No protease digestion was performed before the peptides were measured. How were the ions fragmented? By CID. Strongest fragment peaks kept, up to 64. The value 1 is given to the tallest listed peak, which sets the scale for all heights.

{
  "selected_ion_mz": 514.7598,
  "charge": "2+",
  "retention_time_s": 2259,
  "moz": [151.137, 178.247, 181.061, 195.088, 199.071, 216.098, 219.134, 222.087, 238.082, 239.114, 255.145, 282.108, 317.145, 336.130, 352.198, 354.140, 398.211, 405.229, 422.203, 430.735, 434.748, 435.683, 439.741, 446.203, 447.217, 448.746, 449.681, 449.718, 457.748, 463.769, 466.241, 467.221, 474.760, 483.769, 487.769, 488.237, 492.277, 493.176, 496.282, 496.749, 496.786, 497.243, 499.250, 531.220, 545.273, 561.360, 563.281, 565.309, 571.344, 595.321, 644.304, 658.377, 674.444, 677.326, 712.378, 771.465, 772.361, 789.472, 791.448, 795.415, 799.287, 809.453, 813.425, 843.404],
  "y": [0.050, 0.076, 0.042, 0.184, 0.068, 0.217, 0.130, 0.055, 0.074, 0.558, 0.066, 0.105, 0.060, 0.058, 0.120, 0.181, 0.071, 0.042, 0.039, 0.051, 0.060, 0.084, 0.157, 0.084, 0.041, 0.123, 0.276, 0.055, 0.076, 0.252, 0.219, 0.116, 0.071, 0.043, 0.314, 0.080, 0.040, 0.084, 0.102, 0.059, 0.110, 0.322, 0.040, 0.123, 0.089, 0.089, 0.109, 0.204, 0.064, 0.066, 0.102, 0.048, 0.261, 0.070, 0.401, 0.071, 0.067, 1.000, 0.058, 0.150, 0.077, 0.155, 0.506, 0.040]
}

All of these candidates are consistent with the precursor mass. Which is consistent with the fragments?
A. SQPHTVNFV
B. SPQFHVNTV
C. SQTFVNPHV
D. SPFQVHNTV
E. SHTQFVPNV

C, which is SQTFVNPHV. Series b and y, matched ions: 2 for A, 1 for B, 10 for C, 1 for D and 0 for E.

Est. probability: 99%
Identified fragments:
mz,ion
199.07,b2-NH3
216.10,b2
255.15,y2
317.15,b3
352.20,y3
398.21,y7-H2O(2+)
446.20,b4-H2O
447.22,b8-H2O(2+)
466.24,y4
545.27,b5-H2O
563.28,b5
565.31,y5
677.33,b6
712.38,y6
795.42,y7-H2O
813.43,y7
Probably co-isolated: THDLKTLSL [z=2] - y2 219.13, b2 239.11, b3 354.14, b4 467.22, y5 561.36, b5 595.32, y6 674.44, y7 789.47, b7 809.45